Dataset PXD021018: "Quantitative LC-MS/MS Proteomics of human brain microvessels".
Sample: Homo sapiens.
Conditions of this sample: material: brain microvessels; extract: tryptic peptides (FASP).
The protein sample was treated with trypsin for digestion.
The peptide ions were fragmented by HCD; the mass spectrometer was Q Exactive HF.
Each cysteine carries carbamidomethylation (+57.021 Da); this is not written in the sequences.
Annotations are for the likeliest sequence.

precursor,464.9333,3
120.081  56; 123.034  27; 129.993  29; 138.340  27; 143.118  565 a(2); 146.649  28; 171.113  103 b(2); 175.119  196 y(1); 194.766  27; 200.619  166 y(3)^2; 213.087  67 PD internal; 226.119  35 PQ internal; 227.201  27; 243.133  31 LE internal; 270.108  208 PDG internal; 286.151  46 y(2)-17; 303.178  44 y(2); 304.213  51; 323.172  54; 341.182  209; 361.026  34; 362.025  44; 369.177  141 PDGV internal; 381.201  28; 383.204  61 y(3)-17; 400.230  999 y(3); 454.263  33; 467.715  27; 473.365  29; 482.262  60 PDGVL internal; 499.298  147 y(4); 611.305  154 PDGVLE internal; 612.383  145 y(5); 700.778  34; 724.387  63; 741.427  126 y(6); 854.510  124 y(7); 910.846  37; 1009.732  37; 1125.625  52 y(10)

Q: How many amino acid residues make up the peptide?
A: Residue count: 13.

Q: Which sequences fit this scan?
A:
  GIPDGVLELVPQR	confident

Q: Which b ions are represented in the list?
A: b2.

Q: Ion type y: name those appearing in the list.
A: y1, y2, y3, y4, y5, y6, y7 and y10.